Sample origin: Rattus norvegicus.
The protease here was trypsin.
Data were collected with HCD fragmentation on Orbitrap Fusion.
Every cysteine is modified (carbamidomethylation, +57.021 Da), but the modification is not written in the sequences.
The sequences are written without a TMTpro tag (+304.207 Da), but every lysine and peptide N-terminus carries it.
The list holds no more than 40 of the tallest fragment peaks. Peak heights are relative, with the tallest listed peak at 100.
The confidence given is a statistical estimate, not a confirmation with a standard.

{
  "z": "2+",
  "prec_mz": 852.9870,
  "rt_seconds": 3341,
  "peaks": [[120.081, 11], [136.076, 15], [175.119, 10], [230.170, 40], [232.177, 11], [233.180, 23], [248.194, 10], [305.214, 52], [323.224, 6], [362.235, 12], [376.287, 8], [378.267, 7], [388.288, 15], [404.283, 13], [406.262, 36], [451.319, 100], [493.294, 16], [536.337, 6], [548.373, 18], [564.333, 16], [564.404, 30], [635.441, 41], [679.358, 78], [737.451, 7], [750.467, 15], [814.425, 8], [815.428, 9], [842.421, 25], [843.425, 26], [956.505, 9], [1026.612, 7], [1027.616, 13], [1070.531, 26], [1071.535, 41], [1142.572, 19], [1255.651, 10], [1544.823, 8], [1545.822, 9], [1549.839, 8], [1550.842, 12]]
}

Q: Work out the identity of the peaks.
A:
451.319 y1
564.404 y2
635.441 y3
750.467 y4
1026.612 y6
406.262 b1
493.294 b2
564.333 b3
679.358 b4
842.421 b5
1070.531 b7
378.267 a1
536.337 a3
814.425 a5
136.076 immonium Y
305.214 tag ion
843.425 b5 isotope

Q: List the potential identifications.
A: TSADYIDALK (0.99)

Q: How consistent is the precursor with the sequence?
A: Theoretical m/z = 852.9868, thus error = +0.2 ppm.

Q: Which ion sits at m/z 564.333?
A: The ion b3 gives the peak at m/z 564.333; it corresponds to the first 3 residues (TSA), charge 1+.

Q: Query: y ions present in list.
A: y1, y2, y3, y4 and y6.